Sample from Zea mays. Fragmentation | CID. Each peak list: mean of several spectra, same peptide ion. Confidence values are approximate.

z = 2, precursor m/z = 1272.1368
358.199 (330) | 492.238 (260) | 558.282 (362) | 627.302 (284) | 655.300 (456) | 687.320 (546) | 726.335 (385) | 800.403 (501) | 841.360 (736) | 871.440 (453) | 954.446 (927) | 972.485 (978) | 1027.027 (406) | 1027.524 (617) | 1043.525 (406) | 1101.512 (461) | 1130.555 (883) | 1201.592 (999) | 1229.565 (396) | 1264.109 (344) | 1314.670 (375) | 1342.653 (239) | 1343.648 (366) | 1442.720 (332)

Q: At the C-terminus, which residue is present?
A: Lysine, i.e. K.

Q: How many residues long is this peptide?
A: 25 residues.

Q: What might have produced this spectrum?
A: FSGVTYADLFQLASATAIEEAGGPK
How sure: secure

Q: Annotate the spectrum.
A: 358.199 [y4] | 492.238 [b5] | 558.282 [y6] | 627.302 [a6] | 655.300 [b6] | 687.320 [y7] | 726.335 [b7] | 800.403 [y8] | 841.360 [b8] | 871.440 [y9] | 954.446 [b9] | 972.485 [y10] | 1043.525 [y11] | 1101.512 [b10] | 1130.555 [y12] | 1201.592 [y13] | 1229.565 [b11] | 1314.670 [y14] | 1342.653 [b12] | 1343.648 [b12 M+1] | 1442.720 [y15]

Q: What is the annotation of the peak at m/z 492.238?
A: For m/z 492.238, the assignment is b5: the first 5 residues (FSGVT), charge 1+.